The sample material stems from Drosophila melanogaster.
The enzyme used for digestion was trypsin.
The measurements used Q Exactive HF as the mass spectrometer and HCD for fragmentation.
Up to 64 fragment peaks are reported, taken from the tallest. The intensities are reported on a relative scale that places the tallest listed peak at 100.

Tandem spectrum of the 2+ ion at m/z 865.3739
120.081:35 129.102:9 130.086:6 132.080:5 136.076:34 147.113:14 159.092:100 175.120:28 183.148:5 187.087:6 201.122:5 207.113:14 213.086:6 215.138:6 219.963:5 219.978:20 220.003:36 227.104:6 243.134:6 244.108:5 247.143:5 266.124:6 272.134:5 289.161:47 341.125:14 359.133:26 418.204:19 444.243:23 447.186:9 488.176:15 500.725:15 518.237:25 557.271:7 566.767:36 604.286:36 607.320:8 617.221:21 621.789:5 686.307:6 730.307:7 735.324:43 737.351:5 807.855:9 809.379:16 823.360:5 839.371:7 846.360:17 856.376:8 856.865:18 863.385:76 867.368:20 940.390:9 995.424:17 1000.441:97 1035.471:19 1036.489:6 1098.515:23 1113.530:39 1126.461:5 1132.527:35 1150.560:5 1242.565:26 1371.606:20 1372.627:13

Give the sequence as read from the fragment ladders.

Precursor (2+) at m/z 865.3739: neutral mass 1728.733 Da.

y ions: C-terminus first, starting mass water plus a proton (19.018):
y1 175.120: +156.102 = R
y2 289.161: +114.041 = N
y3 418.204: +129.043 = E
y4 604.286: +186.082 = W
y5 735.324: +131.038 = M
y6 863.385: +128.061 = Q
y7 1000.441: +137.056 = H
y8 1113.530: +113.089 = L/I
y9 1242.565: +129.035 = E
y10 1371.606: +129.041 = E
Between the last y ion and the whole peptide (MH+): 358.13 = a gap (residues unknown)

The b-ion series, read from the N-terminus, with a start of 1.007 (one proton):
b? 359.133: +358.126 = a gap (residues unknown)
b? 488.176: +129.043 = E
b? 617.221: +129.045 = E
b? 730.307: +113.086 = L/I
b? 867.368: +137.061 = H
b? 995.424: +128.056 = Q
b? 1126.461: +131.037 = M

What the steps support is <358.126>EELHQMWENR; they leave the rest open. Mass does not tell L from I, so L stands for either.

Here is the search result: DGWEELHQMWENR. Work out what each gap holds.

358.126: DGW, 358.128 by calculation
Calculated mass 1728.731 Da; observed 1728.733 Da.

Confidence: 99%
Peak assignments:
ion	m/z
y1+	175.120
y2+	289.161
y3+	418.204
y4+	604.286
y5+	735.324
y6+	863.385
y7+	1000.441
y7++	500.725
y8+	1113.530
y8++	557.271
y9+	1242.565
y9++	621.789
y10+	1371.606
y10++	686.307
y12++	807.855
b3+	359.133
b4+	488.176
b5+	617.221
b6+	730.307
b7+	867.368
b8+	995.424
b9+	1126.461
y2-NH3+	272.134
y6-NH3+	846.360
b3-H2O+	341.125
a7+	839.371
parent-H2O++	856.376
parent-NH3++	856.865
internal EL-CO	215.138
internal EL	243.134
internal GW	244.108
internal HQ	266.124
imm(W)	159.092